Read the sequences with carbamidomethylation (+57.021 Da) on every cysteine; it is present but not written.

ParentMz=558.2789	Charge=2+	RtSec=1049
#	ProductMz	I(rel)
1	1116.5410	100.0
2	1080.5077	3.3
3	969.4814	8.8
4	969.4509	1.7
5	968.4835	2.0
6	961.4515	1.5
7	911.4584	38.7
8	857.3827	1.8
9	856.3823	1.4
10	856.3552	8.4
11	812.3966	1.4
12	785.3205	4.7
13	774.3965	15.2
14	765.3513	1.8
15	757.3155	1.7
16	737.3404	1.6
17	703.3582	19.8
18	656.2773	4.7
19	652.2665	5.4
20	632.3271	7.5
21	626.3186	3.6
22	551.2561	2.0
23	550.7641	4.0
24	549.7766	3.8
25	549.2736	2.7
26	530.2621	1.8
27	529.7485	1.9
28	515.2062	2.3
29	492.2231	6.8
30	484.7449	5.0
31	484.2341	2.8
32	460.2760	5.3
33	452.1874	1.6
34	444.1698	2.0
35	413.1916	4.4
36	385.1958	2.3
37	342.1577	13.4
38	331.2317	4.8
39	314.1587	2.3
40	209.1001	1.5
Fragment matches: y9 911.4584, y7 703.3582, y8 774.3965, b3 342.1577, b9 856.3552, y6 632.3271, y4 460.2760, y10²⁺ 484.7449, y3 331.2317, b7 656.2773, b8 785.3205, b4 413.1916, b5 484.2341, precursor-H2O²⁺ 549.2736, a3 314.1587, a4 385.1958, y10 968.4835, b10 969.4509
Suggested sequence: FGHAAGDEALK, probability 0.99
Formula: C49H74N14O16 | Precursor mass error: +2.3 ppm | Protein match: diguanylate cyclase (dgcA, A0A0H3CCZ8) | Location: 132-142

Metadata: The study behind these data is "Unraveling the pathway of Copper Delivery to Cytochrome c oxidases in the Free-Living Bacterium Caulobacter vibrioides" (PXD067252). Sample organism: Caulobacter vibrioides NA1000. Sample conditions: strain: NA1000; material: whole cells. Peptides were produced with trypsin as the protease. Data acquired on timsTOF Pro.